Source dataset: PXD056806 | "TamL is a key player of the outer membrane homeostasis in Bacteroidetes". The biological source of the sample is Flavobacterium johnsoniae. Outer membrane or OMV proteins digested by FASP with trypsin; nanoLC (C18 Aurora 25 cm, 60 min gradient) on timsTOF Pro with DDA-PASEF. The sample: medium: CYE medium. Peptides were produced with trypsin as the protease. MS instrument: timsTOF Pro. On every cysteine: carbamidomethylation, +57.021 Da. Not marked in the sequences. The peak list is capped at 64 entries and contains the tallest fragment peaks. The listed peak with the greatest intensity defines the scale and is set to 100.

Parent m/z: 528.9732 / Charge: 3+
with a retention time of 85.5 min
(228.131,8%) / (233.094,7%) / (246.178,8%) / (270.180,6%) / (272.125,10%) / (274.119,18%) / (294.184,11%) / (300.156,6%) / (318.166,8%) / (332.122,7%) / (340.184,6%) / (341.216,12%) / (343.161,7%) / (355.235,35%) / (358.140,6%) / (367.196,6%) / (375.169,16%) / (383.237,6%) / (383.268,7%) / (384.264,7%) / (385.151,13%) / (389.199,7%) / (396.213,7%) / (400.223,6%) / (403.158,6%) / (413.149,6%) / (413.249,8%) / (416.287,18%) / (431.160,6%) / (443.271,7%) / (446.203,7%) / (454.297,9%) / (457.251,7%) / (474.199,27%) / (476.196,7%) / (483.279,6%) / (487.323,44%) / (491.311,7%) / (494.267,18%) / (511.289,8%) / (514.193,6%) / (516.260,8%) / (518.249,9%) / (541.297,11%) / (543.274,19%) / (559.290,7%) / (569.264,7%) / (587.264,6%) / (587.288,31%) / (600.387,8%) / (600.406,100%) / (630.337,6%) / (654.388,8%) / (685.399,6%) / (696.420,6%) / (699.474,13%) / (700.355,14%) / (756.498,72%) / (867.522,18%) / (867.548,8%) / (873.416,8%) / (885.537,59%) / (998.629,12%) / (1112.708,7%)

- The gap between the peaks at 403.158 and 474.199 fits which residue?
  Between the peaks lies a gap of 71.041, matching alanine (A), for which the residue mass is 71.037.

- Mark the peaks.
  {"600.406": "y6", "756.498": "y8", "885.537": "y9", "487.323": "y5", "355.235": "internal-VLAA", "587.288": "b6", "474.199": "b5", "867.522": "y9-H2O", "416.287": "y4", "274.119": "internal-MAA", "375.169": "a4", "385.151": "b4-H2O", "699.474": "y7", "341.216": "internal-GVLA", "998.629": "y10", "246.178": "y2", "559.290": "a6", "491.311": "y10-NH3^2", "443.271": "y9^2", "332.122": "b3", "446.203": "a5", "569.264": "b6-H2O", "403.158": "b4", "300.156": "internal-IEG", "270.180": "internal-GVL"}

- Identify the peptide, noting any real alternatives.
  AEMAALIEGVLAAVVK [high]

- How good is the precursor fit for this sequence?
  Against the calculated m/z of 528.9725, the error is +1.3 ppm.

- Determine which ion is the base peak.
  The peak at m/z 600.406 is the ion y6, which here means the last 6 residues (LAAVVK), charge 1+.

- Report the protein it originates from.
  Aminopeptidase (SAMN05444388_101787, A0A1M6Q3V5), residues 152 to 167.